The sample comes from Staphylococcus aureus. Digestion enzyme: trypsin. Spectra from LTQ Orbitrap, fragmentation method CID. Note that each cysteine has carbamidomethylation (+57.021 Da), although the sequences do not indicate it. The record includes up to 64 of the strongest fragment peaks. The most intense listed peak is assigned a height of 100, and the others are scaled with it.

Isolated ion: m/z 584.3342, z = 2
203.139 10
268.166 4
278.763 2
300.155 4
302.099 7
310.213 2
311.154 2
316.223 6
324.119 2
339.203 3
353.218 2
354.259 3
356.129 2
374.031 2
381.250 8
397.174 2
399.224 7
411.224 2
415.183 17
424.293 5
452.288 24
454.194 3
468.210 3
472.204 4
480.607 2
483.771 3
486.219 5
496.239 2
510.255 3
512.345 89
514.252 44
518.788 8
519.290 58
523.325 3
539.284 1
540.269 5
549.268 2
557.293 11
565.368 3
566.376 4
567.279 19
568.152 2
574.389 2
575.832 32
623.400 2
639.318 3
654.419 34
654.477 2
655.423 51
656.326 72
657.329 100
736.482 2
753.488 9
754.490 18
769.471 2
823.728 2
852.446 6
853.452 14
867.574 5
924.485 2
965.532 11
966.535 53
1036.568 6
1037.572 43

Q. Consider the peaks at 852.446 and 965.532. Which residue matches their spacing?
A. The step is 113.086; leucine or isoleucine (L/I) has residue mass 113.084 and matches it.

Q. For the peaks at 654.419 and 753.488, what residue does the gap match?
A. The two peaks differ by 99.069; this matches valine (V), residue mass 99.068.

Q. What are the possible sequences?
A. DGEIVAAPVLAL (prob. 99%)

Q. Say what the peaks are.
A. y2 at 203.139, int(APV) at 268.166, int(GEI) at 300.155, b3 at 302.099, int(PVL) at 310.213, y3 at 316.223, int(VAAP) at 339.203, int(APVL) at 381.250, b4-H2O at 397.174, int(GEIV) at 399.224, b4 at 415.183, b5-H2O at 496.239, y5 at 512.345, b5 at 514.252, b6-H2O at 567.279, y7 at 654.419, b7 at 656.326, y8 at 753.488, b9 at 852.446, b10 at 965.532, b11 at 1036.568

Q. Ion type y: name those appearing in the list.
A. y2, y3, y5, y7 and y8.

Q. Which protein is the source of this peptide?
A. Dihydrolipoyllysine-residue acetyltransferase component of pyruvate dehydrogenase complex (pdhC, Q59821), residues 384 to 395; it is shared, with other genes numbering 1.

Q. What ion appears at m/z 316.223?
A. m/z 316.223 is identified as y3, representing the last 3 residues (LAL), charge 1+.